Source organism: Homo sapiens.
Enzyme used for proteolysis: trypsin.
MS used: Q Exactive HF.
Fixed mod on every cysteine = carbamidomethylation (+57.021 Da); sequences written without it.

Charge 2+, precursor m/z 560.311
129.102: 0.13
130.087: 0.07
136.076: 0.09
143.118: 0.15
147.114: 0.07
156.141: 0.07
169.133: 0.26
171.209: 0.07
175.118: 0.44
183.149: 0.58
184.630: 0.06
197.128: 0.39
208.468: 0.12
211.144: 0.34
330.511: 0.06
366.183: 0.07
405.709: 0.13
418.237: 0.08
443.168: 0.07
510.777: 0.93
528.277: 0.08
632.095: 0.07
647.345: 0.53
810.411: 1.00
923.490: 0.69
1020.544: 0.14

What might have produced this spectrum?
  VPLYTQKDR	99%

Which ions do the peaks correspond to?
imm(Y) (136.076), a2 (169.133), y1 (175.118), int(PL-CO) (183.149), b2 (197.128), int(PL) (211.144), y6²⁺ (405.709), y3 (418.237), y8²⁺ (510.777), y5 (647.345), y6 (810.411), y7 (923.490), y8 (1020.544)